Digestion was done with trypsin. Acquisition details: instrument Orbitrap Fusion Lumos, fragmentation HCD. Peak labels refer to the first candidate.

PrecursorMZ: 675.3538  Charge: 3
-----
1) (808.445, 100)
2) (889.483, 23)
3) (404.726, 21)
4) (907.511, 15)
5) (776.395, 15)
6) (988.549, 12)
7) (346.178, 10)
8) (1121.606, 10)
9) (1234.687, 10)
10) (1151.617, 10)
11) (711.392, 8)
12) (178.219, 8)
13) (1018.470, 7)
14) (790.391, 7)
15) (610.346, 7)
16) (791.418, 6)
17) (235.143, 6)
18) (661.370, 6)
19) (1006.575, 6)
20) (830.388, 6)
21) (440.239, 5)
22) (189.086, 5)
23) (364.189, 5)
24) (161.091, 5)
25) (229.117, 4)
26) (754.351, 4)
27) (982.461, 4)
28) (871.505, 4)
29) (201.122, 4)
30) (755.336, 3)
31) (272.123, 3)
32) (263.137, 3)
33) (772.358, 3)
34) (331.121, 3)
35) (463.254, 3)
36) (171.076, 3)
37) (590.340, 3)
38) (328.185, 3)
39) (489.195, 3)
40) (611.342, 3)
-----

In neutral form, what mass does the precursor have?
Mass (neutral) 2023.040 Da, computed as (m/z − 1.00728) × 3.

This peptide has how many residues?
Residue count: 19.

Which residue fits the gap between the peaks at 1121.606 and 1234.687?
gap=113.081; residue=leucine or isoleucine (L/I); residue mass=113.084

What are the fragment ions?
440.24 → y3 +HQR
610.35 → y5 +GI
711.39 → y6 +T
808.45 → y7 +P
404.73 → y7^2+
907.51 → y8 +V
1006.58 → y9 +V
1121.61 → y10 +D
1234.69 → y11 +L
189.09 → b2 +ST
1018.47 → b10
791.42 → y7-NH3
171.08 → b2-H2O
272.12 → b3-H2O
772.36 → b8-H2O
161.09 → a2
201.12 → int(DI-CO)
229.12 → int(DI)
328.19 → int(LDV)

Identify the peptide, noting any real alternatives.
STTGSQDILDVVPTGIHQR
Certainty: 99%
Not ruled out: none found

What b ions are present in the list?
b2 and b10.

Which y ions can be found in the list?
y3, y5, y6, y7, y8, y9, y10 and y11.

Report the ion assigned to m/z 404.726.
The ion y7^2+ accounts for m/z 404.726: the last 7 residues (PTGIHQR), charge 2+.

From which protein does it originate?
fructose-bisphosphatase (A0A0A1ED22), residues 323 to 341.